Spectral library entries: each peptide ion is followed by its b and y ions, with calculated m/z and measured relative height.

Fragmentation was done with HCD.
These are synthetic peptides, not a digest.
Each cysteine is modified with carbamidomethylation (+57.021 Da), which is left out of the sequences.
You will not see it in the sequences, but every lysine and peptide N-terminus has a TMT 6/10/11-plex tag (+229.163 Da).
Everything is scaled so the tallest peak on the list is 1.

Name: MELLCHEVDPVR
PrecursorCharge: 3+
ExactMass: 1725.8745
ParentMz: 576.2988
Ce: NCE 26
mz_values: [175.119,371.240,426.222,486.267,490.253,506.237,507.259,562.779,571.780,585.336,603.337,619.322,621.315,678.828,714.378,716.421,727.354,776.889,851.437,876.452,1011.468]
intensity_values: [0.10,0.69,0.18,0.07,0.04,0.10,0.19,0.02,0.45,0.22,0.11,0.03,0.12,1.00,0.24,0.19,0.03,0.06,0.13,0.20,0.04]
label: ["y1","y3","y7^2+","y4","b2","y8^2+","b6^2+","y9^2+","b7^2+","y5","b3","y10^2+","b8^2+","b9^2+","y6","b4","b10^2+","b11^2+","y7","b5","y8"]

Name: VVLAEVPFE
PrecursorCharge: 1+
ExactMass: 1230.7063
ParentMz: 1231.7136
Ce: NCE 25
mz_values: [329.239,392.182,428.307,491.250,541.391,612.428,741.471,840.539,937.592,1084.660]
intensity_values: [0.03,0.03,0.05,0.01,0.09,0.09,0.41,1.00,0.01,0.02]
label: ["b1","y3","b2","y4","b3","b4","b5","b6","b7","b8"]

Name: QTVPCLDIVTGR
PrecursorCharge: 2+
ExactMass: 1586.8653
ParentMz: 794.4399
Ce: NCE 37
mz_values: [175.119,232.140,333.188,358.229,432.257,459.276,515.771,545.341,558.345,660.367,773.452,815.428,928.512,933.482,1030.535,1043.539,1129.603,1156.623,1230.651,1255.692,1413.761]
intensity_values: [0.36,0.06,0.10,0.46,0.11,0.79,0.02,0.95,0.89,0.07,0.07,0.08,0.05,0.07,1.00,0.49,0.19,0.07,0.37,0.04,0.11]
label: ["y1","y2","y3","b1","y4","b2","y9^2+","y5","b3","y6","y7","b5","b6","y8","y9","b7","y10","b8","y11","b9","b11"]

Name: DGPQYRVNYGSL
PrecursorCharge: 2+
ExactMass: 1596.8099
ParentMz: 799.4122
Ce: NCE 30
mz_values: [132.102,219.134,276.155,345.197,402.219,439.219,473.751,499.271,523.285,553.262,580.307,627.330,661.838,690.349,733.865,790.393,808.431,971.495,1099.553,1159.606,1196.606,1253.627]
intensity_values: [0.04,0.09,0.04,1.00,0.19,0.04,0.22,0.03,0.07,0.02,0.21,0.28,0.12,0.20,0.35,0.58,0.06,0.05,0.02,0.03,0.11,0.88]
label: ["y1","y2","y3","b1","b2","y4","b6^2+","b3","b7^2+","y5","b8^2+","b4","b9^2+","b10^2+","b11^2+","b5","y7","y8","y9","b8","y10","y11"]

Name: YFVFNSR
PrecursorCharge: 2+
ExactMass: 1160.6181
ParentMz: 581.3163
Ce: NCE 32
mz_values: [175.119,262.151,376.194,393.234,523.262,540.302,622.331,639.370,769.399,786.439,900.482,987.514]
intensity_values: [0.53,0.10,0.07,0.51,0.18,0.62,0.24,1.00,0.72,0.63,0.40,0.29]
label: ["y1","y2","y3","b1","y4","b2","y5","b3","y6","b4","b5","b6"]

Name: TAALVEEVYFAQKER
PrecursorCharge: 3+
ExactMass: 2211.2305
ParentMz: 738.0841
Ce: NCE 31
mz_values: [175.119,304.162,331.218,395.243,402.255,504.295,585.827,586.376,635.361,661.419,685.445,699.883,764.404,789.478,813.938,814.487,860.515,870.480,905.999,941.517,943.530,955.045,1007.584,1019.567,1042.598,1170.647,1205.661,1269.715,1398.758,1527.800,1626.869]
intensity_values: [0.66,0.08,0.40,0.07,0.50,0.14,0.23,0.75,0.68,0.12,0.69,0.32,0.27,0.20,0.27,0.63,0.32,0.23,0.27,0.49,1.00,0.10,0.51,0.77,0.55,0.46,0.17,0.14,0.09,0.12,0.07]
label: ["y1","y2","b1","y4^2+","b2","y6^2+","y7^2+","b4","y8^2+","y3","b5","y9^2+","y10^2+","y4","y11^2+","b6","y5","y12^2+","y13^2+","y14^2+","b7","b13^2+","y6","b14^2+","b8","y7","b9","y8","y9","y10","y11"]

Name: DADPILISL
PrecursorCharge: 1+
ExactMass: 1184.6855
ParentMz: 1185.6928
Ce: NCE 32
mz_values: [219.134,345.197,416.234,531.261,628.314,741.398,854.482,967.566]
intensity_values: [0.01,0.10,0.08,1.00,0.08,0.22,0.18,0.05]
label: ["y2","b1","b2","b3","b4","b5","b6","b7"]

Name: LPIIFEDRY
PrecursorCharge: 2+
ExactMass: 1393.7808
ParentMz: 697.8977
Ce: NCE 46
mz_values: [182.081,338.182,343.254,440.307,453.209,553.391,582.252,666.475,729.320,813.544,842.404,942.586,955.488,1052.541]
intensity_values: [0.06,0.83,1.00,0.28,0.31,0.69,0.06,0.29,0.12,0.03,0.12,0.02,0.05,0.28]
label: ["y1","y2","b1","b2","y3","b3","y4","b4","y5","b5","y6","b6","y7","y8"]